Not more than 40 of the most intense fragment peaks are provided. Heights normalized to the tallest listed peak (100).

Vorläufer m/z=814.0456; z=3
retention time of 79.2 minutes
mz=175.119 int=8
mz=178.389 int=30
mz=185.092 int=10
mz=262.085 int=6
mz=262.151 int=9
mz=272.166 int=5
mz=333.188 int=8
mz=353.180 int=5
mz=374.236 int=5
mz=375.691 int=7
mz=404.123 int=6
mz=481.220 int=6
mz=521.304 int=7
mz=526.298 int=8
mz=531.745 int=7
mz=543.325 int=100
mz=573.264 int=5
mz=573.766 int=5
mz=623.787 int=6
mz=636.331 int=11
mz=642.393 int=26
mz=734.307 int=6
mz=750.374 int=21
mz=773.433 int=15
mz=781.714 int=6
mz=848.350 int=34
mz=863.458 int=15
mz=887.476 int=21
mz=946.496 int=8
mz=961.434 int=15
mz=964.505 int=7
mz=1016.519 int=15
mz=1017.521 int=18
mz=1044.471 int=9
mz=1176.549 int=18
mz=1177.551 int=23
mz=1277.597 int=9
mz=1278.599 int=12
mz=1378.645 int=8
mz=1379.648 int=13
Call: [TMTpro]-S[Phospho]FDNLTTTC[Carbamidomethyl]ENMVPLASR 0.99
PTMs: a TMTpro tag on the N-terminus, phosphorylation on S1 and carbamidomethylation on C9
Chemical formula: C93[13C]7H164N25[15N]2O37PS2
Share of listed intensity explained: 79%
Backbone bonds with an ion: 14 of 17
Source protein: Phosphatidylinositol-3,5-bisphosphate 3-phosphatase MTMR3 (Mtmr3, Q8K296)
Protein positions: 613-630
Taxon: Mus musculus
Residues the ladder does not order: S1-D3, P14-L15
Identified fragments: y1 175.119, int(TC[Carbamidomethyl]) 262.085, y2 262.151, y5²⁺ 272.166, y3 333.188, int(C[Carbamidomethyl]EN) 404.123, b2-H3PO4 521.304, y5-NH3 526.298, y5 543.325, b3-H3PO4 636.331, y6 642.393, b3 734.307, b4-H3PO4 750.374, y7 773.433, b4 848.350, b5-H3PO4 863.458, y8 887.476, b5 961.434, b6-H3PO4 964.505, y9 1016.519, y9 M+1 1017.521, b6-H2O 1044.471, y10 1176.549, y10 M+1 1177.551, y11 1277.597, y11 M+1 1278.599, y12 1378.645

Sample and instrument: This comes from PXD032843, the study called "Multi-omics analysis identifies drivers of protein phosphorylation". The biological source of the sample is Mus musculus. Conditions of this sample: strain: Collaborative Cross strains (mixed in multiplex); material: kidney; treatment: fasted 6 hours; extract: Fe-NTA phosphopeptide enrichment; multiplexed samples: male and female mice of 58 Collaborative Cross strains plus pooled reference. Enzyme: trypsin. Ions fragmented via HCD.